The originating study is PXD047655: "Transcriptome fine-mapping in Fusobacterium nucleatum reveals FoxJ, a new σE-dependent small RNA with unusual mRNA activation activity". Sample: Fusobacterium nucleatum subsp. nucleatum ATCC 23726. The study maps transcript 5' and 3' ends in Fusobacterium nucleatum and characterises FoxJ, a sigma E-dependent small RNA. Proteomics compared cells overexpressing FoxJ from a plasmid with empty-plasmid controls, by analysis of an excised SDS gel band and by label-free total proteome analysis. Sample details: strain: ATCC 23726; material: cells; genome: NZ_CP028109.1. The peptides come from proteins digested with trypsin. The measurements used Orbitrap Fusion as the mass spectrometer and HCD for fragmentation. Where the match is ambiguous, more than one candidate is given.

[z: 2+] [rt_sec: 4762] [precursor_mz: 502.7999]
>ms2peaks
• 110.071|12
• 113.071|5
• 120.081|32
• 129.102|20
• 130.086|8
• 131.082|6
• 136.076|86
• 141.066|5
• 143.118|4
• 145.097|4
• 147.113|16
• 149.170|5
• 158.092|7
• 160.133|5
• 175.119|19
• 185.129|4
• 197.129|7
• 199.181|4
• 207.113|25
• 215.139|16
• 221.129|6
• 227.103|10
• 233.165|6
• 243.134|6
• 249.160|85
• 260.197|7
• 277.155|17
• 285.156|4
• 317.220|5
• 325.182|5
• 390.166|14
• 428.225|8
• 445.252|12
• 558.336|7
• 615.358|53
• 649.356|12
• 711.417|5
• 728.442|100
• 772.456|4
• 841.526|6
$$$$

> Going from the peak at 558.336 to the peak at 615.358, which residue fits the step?
gap=57.022; residue=glycine (G); residue mass=57.021

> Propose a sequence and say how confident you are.
YILGINGVR
Confidence: 0.99

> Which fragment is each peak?
136.076 Y immonium | 158.092 y1-NH3 | 175.119 y1 | 249.160 a2 | 277.155 b2 | 285.156 int GIN | 428.225 y4-NH3 | 445.252 y4 | 558.336 y5 | 615.358 y6 | 711.417 y7-NH3 | 728.442 y7 | 841.526 y8

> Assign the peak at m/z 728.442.
At m/z 728.442: y7, corresponding to the last 7 residues (LGINGVR), charge 1+.

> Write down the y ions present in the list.
y1, y4, y5, y6, y7 and y8.

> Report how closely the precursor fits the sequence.
+3.8 ppm, based on a calculated m/z of 502.7980.

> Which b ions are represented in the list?
b2.